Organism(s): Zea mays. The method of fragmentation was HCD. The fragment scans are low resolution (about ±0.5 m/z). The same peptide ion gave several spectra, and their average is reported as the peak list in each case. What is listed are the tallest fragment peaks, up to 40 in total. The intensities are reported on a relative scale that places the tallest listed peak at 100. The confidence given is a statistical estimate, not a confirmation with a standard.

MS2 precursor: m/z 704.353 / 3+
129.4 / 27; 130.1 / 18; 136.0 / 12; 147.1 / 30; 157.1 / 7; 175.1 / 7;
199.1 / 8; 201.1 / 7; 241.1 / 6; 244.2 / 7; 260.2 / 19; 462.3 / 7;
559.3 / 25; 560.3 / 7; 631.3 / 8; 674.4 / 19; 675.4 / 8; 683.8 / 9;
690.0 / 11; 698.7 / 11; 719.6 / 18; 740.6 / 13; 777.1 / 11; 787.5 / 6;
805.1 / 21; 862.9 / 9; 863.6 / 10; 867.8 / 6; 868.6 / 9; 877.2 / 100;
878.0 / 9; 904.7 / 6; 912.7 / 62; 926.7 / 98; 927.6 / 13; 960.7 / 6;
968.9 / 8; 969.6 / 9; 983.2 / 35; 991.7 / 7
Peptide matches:
1) TREGN[+0.9840]DLYREMIESGVIK | 99%
Modifications: deamidation on N5
Theoretical neutral mass: 2110.0365 Da
Matched intensity: 64%
From protein: ATP synthase subunit beta, mitochondrial (ATPB, P19023)
Residues: 262-279
Order not fixed by the main ion series: T1-E3, G4-N5, Y8-M11, S14-G15
Ions assigned: 877.2 = b15²⁺, 926.7 = b16²⁺, 983.2 = b17²⁺, 147.1 = y1, 559.3 = b5, 805.1 = b13²⁺, 674.4 = b6, 260.2 = y2, 719.6 = y12²⁺, 740.6 = b12²⁺, 136.0 = imm Y, 777.1 = y13²⁺, 698.7 = parent-H2O³⁺, 862.9 = y15²⁺, 683.8 = b11²⁺, 675.4 = b6 isotope, 560.3 = b5 isotope, 787.5 = b7, 241.1 = b2-NH3